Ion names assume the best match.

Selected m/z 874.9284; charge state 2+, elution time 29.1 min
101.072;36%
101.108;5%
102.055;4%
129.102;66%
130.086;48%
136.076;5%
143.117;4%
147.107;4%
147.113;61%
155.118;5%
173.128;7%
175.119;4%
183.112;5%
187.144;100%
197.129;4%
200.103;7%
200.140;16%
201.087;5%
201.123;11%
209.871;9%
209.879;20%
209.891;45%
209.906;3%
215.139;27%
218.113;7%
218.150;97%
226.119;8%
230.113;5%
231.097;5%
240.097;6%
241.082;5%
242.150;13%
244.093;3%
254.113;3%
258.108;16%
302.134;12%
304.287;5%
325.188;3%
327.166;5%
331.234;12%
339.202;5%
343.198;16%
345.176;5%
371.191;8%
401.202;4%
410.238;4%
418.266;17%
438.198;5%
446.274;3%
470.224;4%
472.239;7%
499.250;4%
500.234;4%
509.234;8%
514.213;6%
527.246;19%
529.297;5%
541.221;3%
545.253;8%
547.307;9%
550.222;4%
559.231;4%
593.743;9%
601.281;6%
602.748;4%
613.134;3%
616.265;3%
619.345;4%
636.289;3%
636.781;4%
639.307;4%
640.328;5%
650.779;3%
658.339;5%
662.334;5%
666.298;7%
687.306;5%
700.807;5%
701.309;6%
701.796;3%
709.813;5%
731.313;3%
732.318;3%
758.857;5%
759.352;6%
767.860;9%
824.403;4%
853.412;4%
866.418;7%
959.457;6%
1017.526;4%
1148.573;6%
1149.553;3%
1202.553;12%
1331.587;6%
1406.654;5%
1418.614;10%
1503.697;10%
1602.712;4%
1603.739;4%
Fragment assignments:
147.11: y1
218.15: y2
331.23: y3
418.27: y4
547.31: y5
662.33: y6
1017.53: y9
1148.57: y10
639.31: y11²⁺
1406.65: y12
767.86: y13²⁺
824.40: y14²⁺
215.14: b2
343.20: b3
472.24: b4
601.28: b5
732.32: b6
959.46: b8
1202.55: b10
1331.59: b11
666.30: b11²⁺
1418.61: b12
709.81: b12²⁺
129.10: y1-H2O
130.09: y1-NH3
200.14: y2-H2O
201.12: y2-NH3
529.30: y5-H2O
758.86: y13-H2O²⁺
759.35: y13-NH3²⁺
197.13: b2-H2O
325.19: b3-H2O
700.81: b12-H2O²⁺
701.31: b12-NH3²⁺
187.14: a2
866.42: prec-NH3²⁺
230.11: QE-CO internal
240.10: QE-H2O internal
242.15: LQ internal
244.09: QD internal
258.11: QE internal
371.19: LQE internal
401.20: ESLA internal
500.23: LQEE internal
101.07: immonium Q
101.11: immonium K
102.06: immonium E
Putative peptide: TLQEEMARQDESLAK [0.50]; else TLQEEMARQDESIAK [0.50]
Observed mass: 1747.842 Da

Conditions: organism=Macrostomum lignano. The sample: strain: DV1. Digestion was done with trypsin. Fragmentation by HCD; spectra measured on Q Exactive.